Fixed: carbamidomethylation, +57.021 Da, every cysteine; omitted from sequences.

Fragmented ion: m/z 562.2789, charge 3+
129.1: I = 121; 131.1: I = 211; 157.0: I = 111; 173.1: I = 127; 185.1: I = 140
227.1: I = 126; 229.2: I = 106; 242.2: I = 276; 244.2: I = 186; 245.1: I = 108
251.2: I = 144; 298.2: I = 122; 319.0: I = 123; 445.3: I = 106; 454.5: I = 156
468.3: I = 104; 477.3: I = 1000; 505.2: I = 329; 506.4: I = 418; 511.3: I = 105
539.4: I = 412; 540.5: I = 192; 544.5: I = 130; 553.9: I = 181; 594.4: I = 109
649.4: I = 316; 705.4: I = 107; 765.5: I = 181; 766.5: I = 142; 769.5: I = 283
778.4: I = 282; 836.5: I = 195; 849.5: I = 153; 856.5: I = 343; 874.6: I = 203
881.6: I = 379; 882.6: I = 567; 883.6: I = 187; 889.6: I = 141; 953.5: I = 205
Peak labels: 505.2 [y4], 649.4 [y6], 778.4 [y7], 849.5 [y8], 539.4 [b5], 319.0 [b6^2], 765.5 [b7], 836.5 [b8], 454.5 [b9^2], 705.4 [y14-H2O^2], 889.6 [b9-H2O], 445.3 [b9-H2O^2], 540.5 [b5 13C]
First choice: KEAPLPEAAEGSPCTK
Match confidence: confident
Runners-up: none close
Mods: only the fixed ones
Theoretical neutral mass: 1683.8138 Da
Precursor mass error: +0.6 ppm
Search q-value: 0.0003
Source protein: Transmembrane protein (TGME49_312150, A0A125YW17)
Order taken from the database: K1-L5, G11-S12, P13-K16

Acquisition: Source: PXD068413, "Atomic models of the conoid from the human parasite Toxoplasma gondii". The sample under study is from Toxoplasma gondii. Digested with trypsin. Source instrument: Orbitrap Eclipse. Low-resolution MS/MS; allow 0.5 m/z on fragment masses.